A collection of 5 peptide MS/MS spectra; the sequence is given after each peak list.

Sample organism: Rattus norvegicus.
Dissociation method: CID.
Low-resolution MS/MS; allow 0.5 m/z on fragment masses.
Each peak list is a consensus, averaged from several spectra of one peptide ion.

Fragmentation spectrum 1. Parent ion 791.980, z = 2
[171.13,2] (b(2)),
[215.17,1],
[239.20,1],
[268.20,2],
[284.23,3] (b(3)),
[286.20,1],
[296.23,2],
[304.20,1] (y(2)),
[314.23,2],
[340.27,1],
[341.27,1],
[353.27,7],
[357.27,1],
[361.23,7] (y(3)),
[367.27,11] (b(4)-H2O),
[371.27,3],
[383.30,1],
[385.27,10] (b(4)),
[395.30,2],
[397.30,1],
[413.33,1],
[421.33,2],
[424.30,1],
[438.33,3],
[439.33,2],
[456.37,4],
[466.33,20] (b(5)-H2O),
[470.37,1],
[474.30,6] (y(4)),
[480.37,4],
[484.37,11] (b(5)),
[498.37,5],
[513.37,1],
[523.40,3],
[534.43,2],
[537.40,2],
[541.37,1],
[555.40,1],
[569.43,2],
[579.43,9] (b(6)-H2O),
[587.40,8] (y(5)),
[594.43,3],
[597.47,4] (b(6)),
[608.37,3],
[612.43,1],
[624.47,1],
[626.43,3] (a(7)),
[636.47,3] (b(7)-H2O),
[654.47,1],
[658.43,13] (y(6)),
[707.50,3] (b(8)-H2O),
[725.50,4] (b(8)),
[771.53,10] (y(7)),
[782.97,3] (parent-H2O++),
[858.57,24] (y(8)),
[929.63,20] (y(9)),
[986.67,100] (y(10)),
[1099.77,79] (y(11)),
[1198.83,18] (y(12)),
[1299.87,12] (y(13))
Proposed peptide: VALTVLGASLALLGER
Estimated confidence: secure
Protein: Serum paraoxonase/lactonase 3 (Pon3, Q68FP2)
Residues: 5-20
Protein's organism: Rattus norvegicus
Residues the ladder does not order: V1-A2, E15-R16

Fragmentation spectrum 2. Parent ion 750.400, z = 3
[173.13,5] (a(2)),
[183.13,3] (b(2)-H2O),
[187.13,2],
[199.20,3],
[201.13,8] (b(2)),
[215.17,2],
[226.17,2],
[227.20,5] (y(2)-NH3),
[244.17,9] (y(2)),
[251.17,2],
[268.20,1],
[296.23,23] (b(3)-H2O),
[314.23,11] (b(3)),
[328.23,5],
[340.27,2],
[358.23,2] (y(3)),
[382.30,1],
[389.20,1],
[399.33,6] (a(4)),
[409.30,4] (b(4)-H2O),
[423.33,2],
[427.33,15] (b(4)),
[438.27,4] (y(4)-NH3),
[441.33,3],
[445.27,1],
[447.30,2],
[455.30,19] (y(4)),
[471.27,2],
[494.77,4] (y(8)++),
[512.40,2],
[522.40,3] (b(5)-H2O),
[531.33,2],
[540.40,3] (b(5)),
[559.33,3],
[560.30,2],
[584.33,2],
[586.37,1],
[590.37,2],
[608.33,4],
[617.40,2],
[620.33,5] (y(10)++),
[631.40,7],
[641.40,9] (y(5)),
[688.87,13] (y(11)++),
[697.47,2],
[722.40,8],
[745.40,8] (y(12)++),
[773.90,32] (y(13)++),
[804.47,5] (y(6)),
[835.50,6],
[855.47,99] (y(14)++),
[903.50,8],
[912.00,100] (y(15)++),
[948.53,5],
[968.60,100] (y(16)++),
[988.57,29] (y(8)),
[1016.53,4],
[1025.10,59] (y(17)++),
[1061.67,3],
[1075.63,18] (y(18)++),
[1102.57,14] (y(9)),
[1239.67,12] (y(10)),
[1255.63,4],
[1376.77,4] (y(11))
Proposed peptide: VTILIYGLHHNPSYWPNPK
Estimated confidence: secure
Protein: Cytochrome P450 4A2 (Cyp4a2, P20816)
Residues: 405-423
Protein's organism: Rattus norvegicus
Residues the ladder does not order: P12-S13, P18-K19

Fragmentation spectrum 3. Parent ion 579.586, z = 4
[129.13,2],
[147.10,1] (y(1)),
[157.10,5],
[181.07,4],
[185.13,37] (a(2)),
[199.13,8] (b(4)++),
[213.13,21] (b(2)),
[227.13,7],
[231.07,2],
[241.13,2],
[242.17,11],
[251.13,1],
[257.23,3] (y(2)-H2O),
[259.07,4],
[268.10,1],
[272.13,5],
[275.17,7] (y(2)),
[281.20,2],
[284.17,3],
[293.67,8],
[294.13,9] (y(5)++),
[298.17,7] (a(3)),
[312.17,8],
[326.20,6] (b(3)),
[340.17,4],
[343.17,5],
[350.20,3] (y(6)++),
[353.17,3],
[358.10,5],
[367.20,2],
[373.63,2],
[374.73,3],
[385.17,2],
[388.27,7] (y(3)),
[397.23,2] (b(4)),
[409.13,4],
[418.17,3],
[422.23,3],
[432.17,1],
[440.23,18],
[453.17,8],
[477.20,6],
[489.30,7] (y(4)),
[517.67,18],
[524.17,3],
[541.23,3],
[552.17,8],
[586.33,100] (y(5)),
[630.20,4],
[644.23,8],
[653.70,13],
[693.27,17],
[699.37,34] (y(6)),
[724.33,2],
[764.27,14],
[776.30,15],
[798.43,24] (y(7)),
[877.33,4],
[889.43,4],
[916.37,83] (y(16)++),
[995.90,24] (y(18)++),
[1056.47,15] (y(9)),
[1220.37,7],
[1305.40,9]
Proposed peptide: VLLASPELHEAVEEVLPTLKK
Estimated confidence: secure
Protein: Long-chain fatty acid transport protein 2 (Slc27a2, P97524)
Residues: 154-174
Protein's organism: Rattus norvegicus
Residues the ladder does not order: V1-L2, P6-V12

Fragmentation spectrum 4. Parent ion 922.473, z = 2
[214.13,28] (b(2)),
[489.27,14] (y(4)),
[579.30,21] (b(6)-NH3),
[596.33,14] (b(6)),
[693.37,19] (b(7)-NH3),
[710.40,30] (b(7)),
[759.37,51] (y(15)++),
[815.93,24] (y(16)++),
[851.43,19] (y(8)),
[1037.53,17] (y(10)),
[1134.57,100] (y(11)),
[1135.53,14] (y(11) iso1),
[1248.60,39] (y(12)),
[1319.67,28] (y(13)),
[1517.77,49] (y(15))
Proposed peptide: VNLPTANPDASSSTTQIK
Estimated confidence: probable
Protein: Metabotropic glycine receptor (Gpr158, D4A6L0)
Residues: 977-994
Protein's organism: Rattus norvegicus
Residues the ladder does not order: V1-N2, P4-T5, D9-A10, S11-T14, T15-K18

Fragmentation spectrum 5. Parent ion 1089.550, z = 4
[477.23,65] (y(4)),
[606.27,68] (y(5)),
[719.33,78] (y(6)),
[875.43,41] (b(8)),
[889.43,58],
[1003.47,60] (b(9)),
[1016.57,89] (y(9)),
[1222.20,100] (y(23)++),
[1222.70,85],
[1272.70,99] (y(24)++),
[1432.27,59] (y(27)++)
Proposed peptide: YLLENGANQSTATEDGFTPLAVALQQGHNQAVAILLENDTK
Estimated confidence: probable
Residues the ladder does not order: Y1-N8, S10-E14, D15-F17, P19-V32, A33-L35, N38-K41